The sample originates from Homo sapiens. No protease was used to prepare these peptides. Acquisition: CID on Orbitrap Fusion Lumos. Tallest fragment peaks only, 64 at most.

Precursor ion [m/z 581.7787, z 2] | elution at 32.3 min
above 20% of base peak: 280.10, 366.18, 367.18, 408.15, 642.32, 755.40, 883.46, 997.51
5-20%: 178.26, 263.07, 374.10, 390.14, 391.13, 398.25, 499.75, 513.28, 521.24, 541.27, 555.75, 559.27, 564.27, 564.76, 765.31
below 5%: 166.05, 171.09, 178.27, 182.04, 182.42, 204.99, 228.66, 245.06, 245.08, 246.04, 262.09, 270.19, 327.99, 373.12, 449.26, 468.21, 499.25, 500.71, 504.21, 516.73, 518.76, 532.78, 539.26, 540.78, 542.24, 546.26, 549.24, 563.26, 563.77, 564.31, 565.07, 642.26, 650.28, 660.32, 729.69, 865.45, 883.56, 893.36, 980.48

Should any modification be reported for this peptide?
Yes. The peptide carries the following: oxidation on M9.

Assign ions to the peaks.
b7 = 883.46; b6 = 755.40; y2 = 280.10; y3 = 408.15; b8 = 997.51; b5 = 642.32; y4 = 521.24; y3-NH3 = 391.13; b3 = 398.25; y3-H2O = 390.14; y2-NH3 = 263.07; y6 = 765.31; b4 = 513.28; y5 = 650.28; b7-H2O = 865.45; b8 2+ = 499.25; y2-H2O = 262.09; b8-NH3 = 980.48; y7 = 893.36; b2 = 270.19; y1 = 166.05; y4-NH3 = 504.21; int DE = 245.08

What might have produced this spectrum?
1) RLQDEIQNM[Oxidation]	99%

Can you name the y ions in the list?
y1, y2, y3, y4, y5, y6 and y7.

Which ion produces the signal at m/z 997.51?
m/z 997.51, ion b8, the first 8 residues (RLQDEIQN), charge 1+.

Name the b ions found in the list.
b2, b3, b4, b5, b6, b7 and b8.